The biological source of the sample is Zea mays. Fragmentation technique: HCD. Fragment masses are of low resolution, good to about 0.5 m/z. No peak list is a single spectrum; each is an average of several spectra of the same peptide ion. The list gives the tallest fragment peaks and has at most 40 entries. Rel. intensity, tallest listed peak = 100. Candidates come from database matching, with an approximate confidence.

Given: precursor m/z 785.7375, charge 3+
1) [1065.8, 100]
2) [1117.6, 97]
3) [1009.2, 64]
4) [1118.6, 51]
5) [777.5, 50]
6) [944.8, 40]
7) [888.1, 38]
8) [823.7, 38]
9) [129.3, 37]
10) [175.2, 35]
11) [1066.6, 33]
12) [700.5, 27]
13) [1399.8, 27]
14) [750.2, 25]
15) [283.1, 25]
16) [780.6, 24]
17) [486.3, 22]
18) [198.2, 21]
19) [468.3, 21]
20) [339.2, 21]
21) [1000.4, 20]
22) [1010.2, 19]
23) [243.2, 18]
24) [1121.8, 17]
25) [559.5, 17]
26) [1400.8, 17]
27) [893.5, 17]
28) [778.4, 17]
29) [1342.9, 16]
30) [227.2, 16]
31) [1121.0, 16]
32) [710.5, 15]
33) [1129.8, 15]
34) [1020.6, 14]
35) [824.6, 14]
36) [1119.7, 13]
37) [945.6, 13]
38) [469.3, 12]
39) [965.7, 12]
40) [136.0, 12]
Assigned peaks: y1 +R at 175.2, y4 +PVD at 486.3, y7 +GSF at 777.5, y10 +GAD at 1020.6, y11 +P at 1117.6, y11(2+) at 559.5, y13 +PK at 1342.9, y14 +G at 1399.8, y14(2+) at 700.5, y15(2+) +V at 750.2, y16(2+) +F at 823.7, y17(2+) +E at 888.1, y18(2+) +L at 944.8, y19(2+) +E at 1009.2, y20(2+) +I at 1065.8, y21(2+) +Q at 1129.8, b3 +PQI at 339.2, b4 +E at 468.3, b6 +LE at 710.5, a2 at 198.2, y7 13C at 778.4, y11 13C at 1118.6, y14 13C at 1400.8
Rank 1: PQIELEFVGPKPGADGSFPVDR (very high)
Molecular formula: C107H163N27O33
Calculated monoisotopic mass: 2354.1907 Da
Intensity explained: 71%
Bond coverage: 14 of 21